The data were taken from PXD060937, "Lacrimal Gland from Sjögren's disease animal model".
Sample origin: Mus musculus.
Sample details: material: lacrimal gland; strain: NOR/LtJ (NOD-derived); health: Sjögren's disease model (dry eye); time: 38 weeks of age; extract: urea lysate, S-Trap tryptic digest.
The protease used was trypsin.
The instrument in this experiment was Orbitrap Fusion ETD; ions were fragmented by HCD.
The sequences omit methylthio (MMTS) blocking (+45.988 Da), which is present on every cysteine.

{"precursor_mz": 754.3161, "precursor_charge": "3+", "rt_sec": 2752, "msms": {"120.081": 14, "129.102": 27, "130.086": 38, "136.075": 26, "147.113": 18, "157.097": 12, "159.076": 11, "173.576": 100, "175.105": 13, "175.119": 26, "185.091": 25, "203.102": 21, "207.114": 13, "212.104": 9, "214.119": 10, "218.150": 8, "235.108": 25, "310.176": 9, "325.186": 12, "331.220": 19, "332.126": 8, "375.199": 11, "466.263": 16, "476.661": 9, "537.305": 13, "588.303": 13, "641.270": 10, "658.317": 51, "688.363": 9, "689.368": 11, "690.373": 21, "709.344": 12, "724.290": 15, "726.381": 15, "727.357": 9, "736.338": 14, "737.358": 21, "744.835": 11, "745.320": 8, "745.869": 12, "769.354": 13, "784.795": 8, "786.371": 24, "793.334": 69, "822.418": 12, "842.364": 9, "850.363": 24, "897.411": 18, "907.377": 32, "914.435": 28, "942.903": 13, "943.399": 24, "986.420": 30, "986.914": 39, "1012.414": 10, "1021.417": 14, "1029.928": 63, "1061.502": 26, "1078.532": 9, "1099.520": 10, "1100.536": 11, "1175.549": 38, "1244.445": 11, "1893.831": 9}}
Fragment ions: 175.119 y1+ +R | 331.220 y2+ +R | 724.290 y5+ +ECD | 793.334 y12++ | 850.363 y13++ +N | 907.377 y14++ +N | 942.903 y15++ +A | 986.420 y16++ +S | 1029.928 y17++ +S | 203.102 b2+ +TT | 1244.445 y9-NH3+ | 1021.417 y17-NH3++ | 185.091 b2-H2O+ | 175.105 a2+ | 325.186 PNL internal | 136.075 immonium Y | 943.399 y15++ isotope | 986.914 y16++ isotope
Suggested sequence: TTSSANNPNLMYQDECDRR
How sure: 99%
Modified residues: only the fixed ones | Theoretical neutral mass: 2259.9307 Da | Mass error: -1.9 ppm | Matched intensity: 38% | Bond coverage: 9 of 18 | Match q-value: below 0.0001 | Species: Mus musculus | Neutral mass: 2259.926 Da